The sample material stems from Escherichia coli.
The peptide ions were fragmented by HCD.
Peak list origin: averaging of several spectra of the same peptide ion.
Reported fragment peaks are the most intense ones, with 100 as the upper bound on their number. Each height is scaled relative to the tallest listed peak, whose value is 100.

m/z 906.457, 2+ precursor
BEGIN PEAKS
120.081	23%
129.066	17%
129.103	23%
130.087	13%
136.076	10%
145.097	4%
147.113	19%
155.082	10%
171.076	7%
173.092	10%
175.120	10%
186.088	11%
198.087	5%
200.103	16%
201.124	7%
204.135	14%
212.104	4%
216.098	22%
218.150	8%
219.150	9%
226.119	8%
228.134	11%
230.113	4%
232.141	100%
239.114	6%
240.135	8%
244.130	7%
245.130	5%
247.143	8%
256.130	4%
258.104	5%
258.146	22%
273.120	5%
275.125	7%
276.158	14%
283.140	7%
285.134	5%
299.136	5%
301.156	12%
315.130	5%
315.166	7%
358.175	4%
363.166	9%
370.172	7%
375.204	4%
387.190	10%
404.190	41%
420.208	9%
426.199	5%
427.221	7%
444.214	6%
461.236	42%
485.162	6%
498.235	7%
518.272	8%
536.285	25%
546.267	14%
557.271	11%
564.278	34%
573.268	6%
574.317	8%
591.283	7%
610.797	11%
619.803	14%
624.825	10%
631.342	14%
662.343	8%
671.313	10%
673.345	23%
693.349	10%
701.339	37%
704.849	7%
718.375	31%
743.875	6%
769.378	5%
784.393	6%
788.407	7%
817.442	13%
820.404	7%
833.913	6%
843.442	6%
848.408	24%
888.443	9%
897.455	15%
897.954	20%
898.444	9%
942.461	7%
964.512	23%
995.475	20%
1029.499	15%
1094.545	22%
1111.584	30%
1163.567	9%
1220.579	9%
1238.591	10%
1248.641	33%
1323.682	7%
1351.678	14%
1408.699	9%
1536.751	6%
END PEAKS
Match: E[Glu->pyro-Glu]TITHHFFVSGIGQEK
Estimated probability: 99%
Calculated monoisotopic mass: 1810.9002 Da | Intensity explained: 63% | Residues whose order the peaks leave open: E1-I3
Annotated peaks: y1 147.113; y2 276.158; y4 461.236; y5 574.317; y6 631.342; y7 718.375; y8 817.442; y9 964.512; y10 1111.584; y11 1248.641; y11^2 624.825; y12^2 693.349; y13^2 743.875; b4 427.221; b5 564.278; b6 701.339; b7 848.408; b8 995.475; b8^2 498.235; b9 1094.545; b10^2 591.283; b11 1238.591; b11^2 619.803; b12 1351.678; b13 1408.699; b13^2 704.849; b14 1536.751; y1-H2O 129.103; y1-NH3 130.087; y2-H2O 258.146; y3-NH3 387.190; y4-NH3 444.214; b5-H2O 546.267; b10-H2O 1163.567; b11-H2O 1220.579; b11-H2O^2 610.797; a5 536.285; a6 673.345; a7 820.404; a12 1323.682; prec-H2O^2 897.455; prec-NH3^2 897.954; internal-GQ 186.088; internal-FV-CO 219.150; internal-VSG-H2O 226.119; internal-GIG 228.134; internal-QE-CO 230.113; internal-TH 239.114; internal-VSG 244.130; internal-FV 247.143; internal-QE 258.104; internal-HH 275.125; internal-HF 285.134; internal-GQE 315.130; internal-SGIG 315.166; immonium F 120.081; prec-NH3^2 isotope 898.444